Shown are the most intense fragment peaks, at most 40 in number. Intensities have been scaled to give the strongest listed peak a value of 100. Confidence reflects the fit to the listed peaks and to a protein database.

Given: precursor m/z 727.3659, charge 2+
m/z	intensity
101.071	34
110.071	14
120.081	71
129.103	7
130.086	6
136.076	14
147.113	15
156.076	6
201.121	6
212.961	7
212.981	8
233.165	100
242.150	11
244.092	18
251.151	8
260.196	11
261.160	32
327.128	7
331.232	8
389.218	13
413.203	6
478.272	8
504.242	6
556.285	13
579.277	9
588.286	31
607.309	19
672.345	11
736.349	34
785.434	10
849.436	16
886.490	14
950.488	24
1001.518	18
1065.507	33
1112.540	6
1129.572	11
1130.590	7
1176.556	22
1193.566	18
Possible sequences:
* FLQDTIEEM[+15.9949]ALK - 99%
Modifications: oxidation on M9; Theoretical neutral mass: 1452.7170 Da; Bonds covered: 10 of 11; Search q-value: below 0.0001; Protein: Mitochondrial proton/calcium exchanger protein (LETM1, Q0VCA3); Protein positions: 249-260; Organism: Bos taurus; Measured neutral mass: 1452.717 Da; Order taken from the database: F1-L2
Peak labels:
101.071	34	imm. Q
110.071	14	?
120.081	71	imm. F
129.103	7	y1-H2O
130.086	6	y1-NH3
136.076	14	?
147.113	15	y1
156.076	6	?
201.121	6	?
212.961	7	?
212.981	8	?
233.165	100	a2
242.150	11	internal LQ
244.092	18	internal QD
251.151	8	?
260.196	11	y2
261.160	32	b2
327.128	7	?
331.232	8	y3
389.218	13	b3
413.203	6	?
478.272	8	y4
504.242	6	b4
556.285	13	?
579.277	9	?
588.286	31	y10-H2O++
607.309	19	y5
672.345	11	?
736.349	34	y6
785.434	10	y7-CH4SO
849.436	16	y7
886.490	14	y8-CH4SO
950.488	24	y8
1001.518	18	?
1065.507	33	y9
1112.540	6	?
1129.572	11	y10-CH4SO
1130.590	7	?
1176.556	22	y10-NH3
1193.566	18	y10

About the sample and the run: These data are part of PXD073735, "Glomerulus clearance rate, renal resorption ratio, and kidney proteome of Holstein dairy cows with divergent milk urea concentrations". Sample organism: Bos taurus. Recorded for this sample: strain: German Holstein; material: kidney cortex and medulla; medium: total mixed ration, 15% crude protein. For digestion, trypsin was used. Instrument = Q Exactive HF.